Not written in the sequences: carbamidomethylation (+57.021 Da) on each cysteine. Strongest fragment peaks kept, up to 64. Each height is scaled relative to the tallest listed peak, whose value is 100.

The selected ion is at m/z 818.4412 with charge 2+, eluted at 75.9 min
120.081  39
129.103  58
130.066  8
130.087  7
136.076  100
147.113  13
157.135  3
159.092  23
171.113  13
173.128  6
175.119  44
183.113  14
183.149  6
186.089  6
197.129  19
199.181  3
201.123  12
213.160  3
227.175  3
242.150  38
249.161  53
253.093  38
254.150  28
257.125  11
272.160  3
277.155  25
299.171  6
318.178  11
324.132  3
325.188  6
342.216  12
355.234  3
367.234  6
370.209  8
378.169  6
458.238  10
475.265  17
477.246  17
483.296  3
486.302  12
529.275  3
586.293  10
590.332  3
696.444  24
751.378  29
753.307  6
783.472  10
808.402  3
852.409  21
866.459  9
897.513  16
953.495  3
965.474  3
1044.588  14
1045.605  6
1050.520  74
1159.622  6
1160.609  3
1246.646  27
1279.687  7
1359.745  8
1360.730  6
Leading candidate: YLLSDFNSPLPLTR [confident]
Modifications: none
Formula: C76H118N18O22
Calculated monoisotopic mass: 1634.8668 Da
Matched intensity: 39%
Backbone bonds with an ion: 10 of 13
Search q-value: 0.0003
Neutral mass: 1634.868 Da
Order not shown by the fragments: Y1-L2, P9-L10, P11-L12
Annotation:
136.076: Imm-Y
249.161: a2
175.119: y1
120.081: Imm-F
1246.646: y11
277.155: b2
696.444: y6
897.513: y8
1044.588: y9
486.302: y4
783.472: y7
1359.745: y12
1360.730: b12
1159.622: y10

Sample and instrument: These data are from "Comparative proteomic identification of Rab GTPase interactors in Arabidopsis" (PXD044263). Source species: Arabidopsis thaliana. Digested with trypsin. Instrument for these spectra: Q Exactive.